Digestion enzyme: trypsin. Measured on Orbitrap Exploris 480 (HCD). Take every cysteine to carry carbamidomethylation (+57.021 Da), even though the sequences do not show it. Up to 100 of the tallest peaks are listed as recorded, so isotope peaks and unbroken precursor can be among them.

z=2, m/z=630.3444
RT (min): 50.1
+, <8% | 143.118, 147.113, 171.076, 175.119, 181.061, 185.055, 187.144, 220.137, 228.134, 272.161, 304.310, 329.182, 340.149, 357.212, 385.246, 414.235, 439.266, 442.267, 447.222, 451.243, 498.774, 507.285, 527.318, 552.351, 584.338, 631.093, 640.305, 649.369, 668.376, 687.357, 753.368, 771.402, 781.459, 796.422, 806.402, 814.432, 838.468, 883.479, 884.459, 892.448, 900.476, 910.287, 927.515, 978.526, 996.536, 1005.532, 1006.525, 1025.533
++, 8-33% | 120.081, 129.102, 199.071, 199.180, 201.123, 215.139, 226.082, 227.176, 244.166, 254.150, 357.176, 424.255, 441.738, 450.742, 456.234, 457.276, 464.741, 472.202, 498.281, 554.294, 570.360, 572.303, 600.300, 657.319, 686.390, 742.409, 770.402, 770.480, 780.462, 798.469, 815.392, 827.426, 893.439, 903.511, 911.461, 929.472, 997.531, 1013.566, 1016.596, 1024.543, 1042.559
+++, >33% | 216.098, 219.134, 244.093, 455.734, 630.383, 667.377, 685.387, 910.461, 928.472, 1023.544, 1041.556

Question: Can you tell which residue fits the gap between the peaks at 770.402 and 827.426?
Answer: The residue mass of glycine (G) is 57.021, which matches the gap of 57.024.

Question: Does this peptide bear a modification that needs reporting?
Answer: No, nothing to report.

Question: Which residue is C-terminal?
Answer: It is serine (S).

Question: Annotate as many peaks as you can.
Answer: int. TI-CO = 187.14, int. II-CO = 199.18, y2-H2O+ = 201.12, int. TI = 215.14, a2+ = 216.10, y2+ = 219.13, y2+ M+1 = 220.14, b2-H2O+ = 226.08, int. II = 227.18, int. GIG = 228.13, b2+ = 244.09, int. IGT-H2O = 254.15, int. IGT = 272.16, a3+ = 329.18, b3-NH3+ = 340.15, b3+ = 357.18, int. LDK = 357.21, int. IGTI = 385.25, int. LDKG = 414.24, b9-H2O++ = 455.73, b9-H2O++ M+1 = 456.23, b9++ = 464.74, b4+ = 472.20, a5+ = 572.30, b5+ = 600.30, b6+ = 657.32, a7+ = 742.41, b7+ = 770.40, y8-H2O+ = 770.48, b7+ M+1 = 771.40, b8+ = 827.43, a9+ = 900.48, y9+ = 903.51, b9-H2O+ = 910.46, b9-H2O+ M+1 = 911.46, b9+ = 928.47, b9+ M+1 = 929.47, a10+ = 1013.57, y10+ = 1016.60, b10-H2O+ = 1023.54, b10-H2O+ M+1 = 1024.54, b10+ = 1041.56, b10+ M+1 = 1042.56

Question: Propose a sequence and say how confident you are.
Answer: NELDKGIGTIIS (0.99)

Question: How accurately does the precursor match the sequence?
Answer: The computed m/z is 630.3457; the error is therefore -2.1 ppm.

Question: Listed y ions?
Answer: y2, y9 and y10.